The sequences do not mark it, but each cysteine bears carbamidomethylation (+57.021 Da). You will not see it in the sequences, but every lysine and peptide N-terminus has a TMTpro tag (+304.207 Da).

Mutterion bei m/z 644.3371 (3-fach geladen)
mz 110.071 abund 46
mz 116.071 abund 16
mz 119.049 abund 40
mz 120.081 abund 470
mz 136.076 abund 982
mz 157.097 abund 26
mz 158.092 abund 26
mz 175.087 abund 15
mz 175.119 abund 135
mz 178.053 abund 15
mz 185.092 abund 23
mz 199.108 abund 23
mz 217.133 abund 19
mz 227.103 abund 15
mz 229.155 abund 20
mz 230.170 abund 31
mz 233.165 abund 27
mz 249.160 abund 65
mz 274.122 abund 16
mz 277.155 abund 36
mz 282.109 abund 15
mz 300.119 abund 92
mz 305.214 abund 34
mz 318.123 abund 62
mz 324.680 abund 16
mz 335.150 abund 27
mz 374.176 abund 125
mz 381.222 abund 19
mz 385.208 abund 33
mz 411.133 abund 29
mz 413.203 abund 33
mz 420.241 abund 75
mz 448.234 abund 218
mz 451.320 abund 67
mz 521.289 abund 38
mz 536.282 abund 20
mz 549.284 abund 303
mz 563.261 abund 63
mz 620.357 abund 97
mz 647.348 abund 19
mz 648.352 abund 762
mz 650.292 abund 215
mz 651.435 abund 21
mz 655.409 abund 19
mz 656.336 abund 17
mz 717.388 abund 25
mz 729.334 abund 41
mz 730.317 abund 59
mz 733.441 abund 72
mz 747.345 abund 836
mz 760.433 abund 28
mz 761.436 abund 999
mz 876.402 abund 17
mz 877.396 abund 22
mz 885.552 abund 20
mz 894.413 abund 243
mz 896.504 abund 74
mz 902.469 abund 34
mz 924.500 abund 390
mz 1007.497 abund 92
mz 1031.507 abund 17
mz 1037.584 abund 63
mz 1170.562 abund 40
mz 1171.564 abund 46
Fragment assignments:
- y1 +R, 175.119
- y2 +C, 335.150
- y3 +L, 448.234
- y4 +D, 563.261
- y5 +S, 650.292
- y6 +P, 747.345
- y6++, 374.176
- y7 +F, 894.413
- y8 +L, 1007.497
- y9 +Y, 1170.562
- b1 +D, 420.241
- b2 +E, 549.284
- b3 +V, 648.352
- b4 +L, 761.436
- b5 +Y, 924.500
- b6 +L, 1037.584
- y1-NH3, 158.092
- y2-NH3, 318.123
- y6-H2O, 729.334
- y6-NH3, 730.317
- y7-H2O, 876.402
- a2, 521.289
- a3, 620.357
- a4, 733.441
- a5, 896.504
- internal PS-CO, 157.097
- internal PS, 185.092
- internal LY-CO, 249.160
- internal LC, 274.122
- internal LY, 277.155
- internal PSD-H2O, 282.109
- internal PSD, 300.119
- internal PSDL, 413.203
- Imm-F, 120.081
- Imm-Y, 136.076
- cleaved tag, 305.214
- y9 13C, 1171.564
Peptide: DEVLYLFPSDLCR (prob. 0.99)
Monoisotopic mass: 1929.9831 Da | Mass error: +3.3 ppm | Intensity explained: 91% | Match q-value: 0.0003 | Protein match: Lysosome membrane protein 2 (Scarb2, O35114) | Taxon: Mus musculus | Neutral mass: 1929.989 Da | Stretches of unproven order: none

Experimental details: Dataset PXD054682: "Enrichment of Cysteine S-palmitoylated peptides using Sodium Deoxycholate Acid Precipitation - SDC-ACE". Species listed for the study: Acyrthosiphon pisum and Mus musculus. Sample conditions: material: tissue membrane protein fraction (pooled TMT mix of six tissues); tmt channels: kidney, heart, brain, liver, brown adipose tissue, white adipose tissue (2 replicates each), tissue mixture; extract: SDC-ACE enriched de-palmitoylated peptides; method: TMTpro labelling, high pH RP fractionation, Orbitrap Exploris 480, HCD; fraction: high pH fraction 05. The digesting enzyme was trypsin. The method of fragmentation was HCD.